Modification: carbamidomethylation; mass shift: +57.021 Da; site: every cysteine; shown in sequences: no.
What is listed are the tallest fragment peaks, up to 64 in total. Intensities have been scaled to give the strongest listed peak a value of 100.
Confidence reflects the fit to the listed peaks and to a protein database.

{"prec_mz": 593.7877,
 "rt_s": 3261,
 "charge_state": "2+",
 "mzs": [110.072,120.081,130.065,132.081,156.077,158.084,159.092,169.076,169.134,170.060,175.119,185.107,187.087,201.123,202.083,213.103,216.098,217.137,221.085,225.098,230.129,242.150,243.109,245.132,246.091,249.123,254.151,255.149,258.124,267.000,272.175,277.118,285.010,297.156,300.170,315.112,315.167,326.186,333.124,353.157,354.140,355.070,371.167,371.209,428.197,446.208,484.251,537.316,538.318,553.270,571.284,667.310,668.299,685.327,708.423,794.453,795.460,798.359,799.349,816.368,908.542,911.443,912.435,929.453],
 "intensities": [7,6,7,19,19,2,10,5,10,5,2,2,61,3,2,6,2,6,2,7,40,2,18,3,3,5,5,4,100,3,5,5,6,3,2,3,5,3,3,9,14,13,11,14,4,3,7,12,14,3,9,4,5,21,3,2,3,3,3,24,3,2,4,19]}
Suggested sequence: AWLMNSIQSH [confident]
Mods: none
Theoretical neutral mass: 1185.5601 Da
Mass error: +0.6 ppm
Matched intensity: 64%
Organism: Homo sapiens
Order not fixed by the main ion series: A1-W2
Peak annotations: imm(H) 110.072 | y1 156.077 | imm(W) 159.092 | SI internal 201.123 | NS internal 202.083 | QS internal 216.098 | LM-CO internal 217.137 | y2-H2O 225.098 | a2 230.129 | IQ internal 242.150 | y2 243.109 | LM internal 245.132 | MN internal 246.091 | b2 258.124 | WL-CO internal 272.175 | NSI-H2O internal 297.156 | WL internal 300.170 | MNS-H2O internal 315.112 | NSI internal 315.167 | MNS internal 333.124 | y3-H2O 353.157 | y3-NH3 354.140 | y3 371.167 | b3 371.209 | LMNS internal 446.208 | y4 484.251 | y5-H2O 553.270 | y5 571.284 | y6-NH3 668.299 | y6 685.327 | y7-H2O 798.359 | y7-NH3 799.349 | y7 816.368 | y8-H2O 911.443 | y8 929.453

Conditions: Sample from Homo sapiens. Peptide fragmentation: HCD.